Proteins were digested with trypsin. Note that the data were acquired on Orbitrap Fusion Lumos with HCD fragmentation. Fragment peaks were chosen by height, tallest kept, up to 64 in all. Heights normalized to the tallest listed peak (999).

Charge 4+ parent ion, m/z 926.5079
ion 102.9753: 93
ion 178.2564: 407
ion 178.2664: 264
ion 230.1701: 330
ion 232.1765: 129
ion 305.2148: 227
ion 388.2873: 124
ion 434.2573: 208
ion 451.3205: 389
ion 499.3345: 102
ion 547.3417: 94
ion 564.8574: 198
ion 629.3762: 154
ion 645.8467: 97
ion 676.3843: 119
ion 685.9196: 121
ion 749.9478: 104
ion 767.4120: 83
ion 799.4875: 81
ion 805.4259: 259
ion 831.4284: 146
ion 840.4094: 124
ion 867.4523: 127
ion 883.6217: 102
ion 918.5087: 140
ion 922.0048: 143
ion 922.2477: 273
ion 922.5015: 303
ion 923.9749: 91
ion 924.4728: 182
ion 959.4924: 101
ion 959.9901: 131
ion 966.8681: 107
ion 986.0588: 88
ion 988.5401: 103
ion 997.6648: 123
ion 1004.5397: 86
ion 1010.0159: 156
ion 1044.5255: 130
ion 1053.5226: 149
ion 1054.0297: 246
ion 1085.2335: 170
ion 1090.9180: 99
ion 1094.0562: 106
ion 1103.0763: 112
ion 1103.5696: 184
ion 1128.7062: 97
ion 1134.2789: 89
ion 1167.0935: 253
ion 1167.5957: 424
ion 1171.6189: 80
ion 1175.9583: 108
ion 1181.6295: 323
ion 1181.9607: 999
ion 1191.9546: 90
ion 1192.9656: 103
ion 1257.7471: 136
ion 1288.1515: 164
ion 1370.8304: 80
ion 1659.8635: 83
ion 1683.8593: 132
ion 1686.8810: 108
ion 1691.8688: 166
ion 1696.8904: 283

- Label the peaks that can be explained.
  451.3205	y1 +K(tmtpro)
883.6217	y2 +K(tmtpro)
997.6648	y3 +N
499.3345	y3^2
1128.7062	y4 +M
564.8574	y4^2
1257.7471	y5 +E
629.3762	y5^2
1370.8304	y6 +I
685.9196	y6^2
749.9478	y7^2 +Q
799.4875	y8^2 +V
986.0588	y13^2
767.4120	y16^3 +EEA
966.8681	y21^3
434.2573	b1 +(tmtpro)-E
547.3417	b2 +L
676.3843	b3 +E
805.4259	b4 +E
918.5087	b5 +I
645.8467	b8^2 +SER
831.4284	b11^2 +LEE
923.9749	b14^2 +AGG
959.4924	b15^2 +A
1010.0159	b16^2 +T
1053.5226	b17^2 +S
1167.0935	b19^2 +VQ
1288.1515	b21^2 +IE
1044.5255	b17-H2O^2
1094.0562	b18-H2O^2
922.0048	precursor-H2O^4
922.2477	precursor-NH3^4
305.2148	whole tag
922.5015	precursor-NH3^4 13C
924.4728	b14^2 13C
959.9901	b15^2 13C
1054.0297	b17^2 13C
1167.5957	b19^2 13C

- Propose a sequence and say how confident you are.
  1. (tmtpro)-ELEEISERLEEAGGATSVQIEMNK(tmtpro)K(tmtpro) (confident)

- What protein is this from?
  Myosin-6 (Myh6, Q02566), residues 1144 to 1168; the same sequence is also encoded elsewhere (other genes: 1).

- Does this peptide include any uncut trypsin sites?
  The enzyme failed to cut after R8 and K24, giving a count of 2.

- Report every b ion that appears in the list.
  b1, b2, b3, b4, b5, b8, b11, b14, b15, b16, b17, b19 and b21.